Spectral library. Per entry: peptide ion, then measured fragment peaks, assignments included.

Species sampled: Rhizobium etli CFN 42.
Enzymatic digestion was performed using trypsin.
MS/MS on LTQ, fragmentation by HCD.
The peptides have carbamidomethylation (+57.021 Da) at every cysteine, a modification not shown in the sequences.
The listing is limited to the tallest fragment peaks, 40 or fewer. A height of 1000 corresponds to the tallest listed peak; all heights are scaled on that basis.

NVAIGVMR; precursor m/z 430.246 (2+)
- 120.082 | 91
- 127.087 | 65
- 129.111 | 49
- 141.103 | 82
- 145.098 | 111
- 169.098 | 98
- 173.093 | 62
- 175.120 | 330 <y1+>
- 178.268 | 63
- 183.150 | 272
- 186.125 | 776 <a2+>
- 211.145 | 112
- 214.120 | 265 <b2+>
- 217.135 | 171
- 245.130 | 81
- 246.157 | 49
- 285.157 | 123 <b3+>
- 288.204 | 110
- 289.134 | 65 <y2-NH3+>
- 304.163 | 154
- 316.167 | 47
- 359.242 | 143
- 374.195 | 282
- 432.222 | 110
- 462.252 | 302 <y4+>
- 484.327 | 73
- 488.285 | 64
- 503.260 | 382
- 575.336 | 307 <y5+>
- 616.382 | 48
- 627.324 | 55
- 646.374 | 1000 <y6+>
- 647.303 | 83
- 648.306 | 259
- 650.329 | 460
- 745.449 | 109 <y7+>
- 747.383 | 135
- 755.427 | 122
- 761.389 | 129
- 870.447 | 78
ID confidence: 0.99

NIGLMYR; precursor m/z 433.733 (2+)
- 110.072 | 53
- 120.082 | 42
- 129.111 | 100
- 136.076 | 52 <immonium Y>
- 141.103 | 55
- 143.119 | 26
- 155.119 | 97
- 158.093 | 56 <y1-NH3+>
- 159.092 | 72
- 175.120 | 219 <y1+>
- 178.264 | 218
- 183.114 | 98
- 200.140 | 629 <a2+>
- 228.135 | 92 <b2+>
- 233.129 | 24
- 258.158 | 24
- 294.182 | 25
- 302.154 | 37 <int(GLM)>
- 320.126 | 27
- 321.157 | 75 <y2-NH3+>
- 329.195 | 38
- 338.184 | 51 <y2+>
- 344.174 | 33
- 361.200 | 60
- 381.704 | 99
- 416.707 | 45
- 452.197 | 36 <y3-NH3+>
- 460.270 | 33
- 469.225 | 95 <y3+>
- 509.286 | 61
- 527.297 | 68
- 531.307 | 94
- 582.308 | 65 <y4+>
- 612.385 | 25
- 639.331 | 1000 <y5+>
- 640.383 | 29
- 660.349 | 75
- 752.417 | 26 <y6+>
- 762.400 | 152
- 769.427 | 26
ID confidence: 0.99

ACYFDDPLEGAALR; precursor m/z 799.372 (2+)
- 120.082 | 254 <immonium F>
- 129.111 | 244
- 136.076 | 305 <immonium Y>
- 175.120 | 187 <y1+>
- 178.261 | 127
- 204.081 | 100 <a2+>
- 215.050 | 141
- 232.076 | 521 <b2+>
- 262.087 | 217
- 283.145 | 122
- 290.151 | 92
- 296.108 | 69
- 304.131 | 200
- 359.242 | 63 <y3+>
- 375.171 | 184
- 395.140 | 163 <b3+>
- 487.301 | 235 <y5+>
- 529.822 | 102
- 616.345 | 91 <y6+>
- 644.304 | 68
- 777.392 | 117
- 792.432 | 102
- 826.482 | 1000 <y8+>
- 831.472 | 70
- 890.481 | 88
- 905.516 | 165
- 931.542 | 65
- 941.509 | 305 <y9+>
- 996.589 | 227
- 1018.603 | 65
- 1056.537 | 459 <y10+>
- 1062.530 | 136
- 1074.491 | 67
- 1119.653 | 73
- 1177.557 | 205
- 1203.606 | 456 <y11+>
- 1222.636 | 261
- 1223.639 | 738
- 1308.599 | 102
- 1366.671 | 328 <y12+>
ID confidence: 0.99